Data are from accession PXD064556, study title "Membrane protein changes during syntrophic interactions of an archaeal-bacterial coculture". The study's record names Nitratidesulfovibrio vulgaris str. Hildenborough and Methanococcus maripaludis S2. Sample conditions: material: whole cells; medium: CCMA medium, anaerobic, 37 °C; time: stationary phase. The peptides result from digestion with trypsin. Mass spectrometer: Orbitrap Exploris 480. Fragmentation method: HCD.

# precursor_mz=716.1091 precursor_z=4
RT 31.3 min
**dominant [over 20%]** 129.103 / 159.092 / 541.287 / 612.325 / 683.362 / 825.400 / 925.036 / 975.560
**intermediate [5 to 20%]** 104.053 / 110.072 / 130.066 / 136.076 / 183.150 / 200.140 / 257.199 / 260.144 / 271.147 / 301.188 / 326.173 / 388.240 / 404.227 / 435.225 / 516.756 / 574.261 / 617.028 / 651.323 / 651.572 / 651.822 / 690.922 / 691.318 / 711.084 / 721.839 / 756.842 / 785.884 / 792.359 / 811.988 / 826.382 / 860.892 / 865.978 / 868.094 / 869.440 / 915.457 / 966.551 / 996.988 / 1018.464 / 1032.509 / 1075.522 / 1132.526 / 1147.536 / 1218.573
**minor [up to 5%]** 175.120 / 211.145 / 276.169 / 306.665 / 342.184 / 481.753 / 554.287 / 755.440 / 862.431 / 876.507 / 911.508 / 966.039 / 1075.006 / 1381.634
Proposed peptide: MKKPLDLDTVHAMYADYWAAHQTR
Posterior probability: 0.99
Modified residues: none
Formula: C128H193N35O36S2
Theoretical neutral mass: 2860.3789 Da
Explained intensity: 56%
Cleavages seen: 19 of 23
Protein: N-acetyl-gamma-glutamyl-phosphate reductase (argC, Q72ES7)
Protein's organism: Nitratidesulfovibrio vulgaris
Stretches of unproven order: M1-K2, P4-L5, D8-V10
Fragment matches:
* 104.053 = imm. M
* 110.072 = imm. H
* 136.076 = imm. Y
* 159.092 = imm. W
* 175.120 = y1
* 183.150 = int. PL-28
* 211.145 = int. PL
* 257.199 = int. KK
* 260.144 = b2
* 271.147 = y4(2+)
* 276.169 = y2
* 306.665 = y5(2+)
* 326.173 = int. PLD
* 342.184 = y6(2+)
* 388.240 = b3
* 404.227 = y3
* 435.225 = y7(2+)
* 516.756 = y8(2+)
* 541.287 = y4
* 554.287 = int. PLDLD
* 612.325 = y5
* 651.323 = y22(4+)
* 651.572 = y22(4+) isotope
* 651.822 = y22(4+) 2nd isotope
* 683.362 = y6
* 691.318 = y11(2+)
* 756.842 = y12(2+)
* 792.359 = y13(2+)
* 825.400 = y21(3+)
* 860.892 = y14(2+)
* 868.094 = y22(3+)
* 869.440 = y7
* 915.457 = b16(2+)
* 996.988 = b17(2+)
* 1018.464 = y17(2+)
* 1032.509 = y8
* 1075.006 = y18(2+)
* 1132.526 = y19(2+)
* 1147.536 = y9
* 1218.573 = y10
* 1381.634 = y11